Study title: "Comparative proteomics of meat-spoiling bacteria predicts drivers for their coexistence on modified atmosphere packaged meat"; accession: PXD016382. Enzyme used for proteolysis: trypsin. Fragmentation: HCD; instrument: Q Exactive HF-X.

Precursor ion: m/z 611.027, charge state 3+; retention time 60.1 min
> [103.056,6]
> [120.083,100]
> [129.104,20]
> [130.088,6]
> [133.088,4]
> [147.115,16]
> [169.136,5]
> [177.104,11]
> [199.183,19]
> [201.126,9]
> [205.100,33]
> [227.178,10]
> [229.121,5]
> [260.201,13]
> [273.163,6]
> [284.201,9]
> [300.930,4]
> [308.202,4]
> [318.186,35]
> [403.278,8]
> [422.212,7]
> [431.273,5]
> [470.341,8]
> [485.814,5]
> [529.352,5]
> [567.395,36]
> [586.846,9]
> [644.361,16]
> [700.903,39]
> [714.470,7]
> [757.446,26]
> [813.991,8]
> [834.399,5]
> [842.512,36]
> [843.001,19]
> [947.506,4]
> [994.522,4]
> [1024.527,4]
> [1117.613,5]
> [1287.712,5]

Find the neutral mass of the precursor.
The neutral mass is 1830.059 Da, from (m/z − 1.00728) × 3.

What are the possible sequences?
FGLILDSDKGAFPPLLK - very strong

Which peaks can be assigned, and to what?
F immonium at 120.083, y13^2 at 700.903, y5 at 567.395, b3 at 318.186, b2 at 205.100, y14^2 at 757.446, y1-18 at 129.104, internal LI-28 at 199.183, y1 at 147.115, y12^2 at 644.361, y2 at 260.201, a2 at 177.104, internal LI at 227.178, y11^2 at 586.846, y5^2 at 284.201, internal LD-28 at 201.126, a4 at 403.278, y15^2 at 813.991, y4 at 470.341, y6 at 714.470, y1-17 at 130.088, b4 at 431.273, y12 at 1287.712, b11 at 1117.613, internal LD at 229.121, y9^2 at 485.814, internal PPL at 308.202

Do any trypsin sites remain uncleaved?
1, located after K9.

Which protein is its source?
Putative nucleotide- or NAD- binding protein (Epimerase family protein YfhF) (BTBSAS_260007, A0A2X0QIS7, Brochothrix thermosphacta), residues 170 to 186; number of other genes with the same peptide: 1.

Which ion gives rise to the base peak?
The m/z 120.083 peak is F immonium, meaning the immonium ion of phenylalanine.

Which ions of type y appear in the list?
y1, y2, y4, y5, y6, y9, y11, y12, y13, y14 and y15.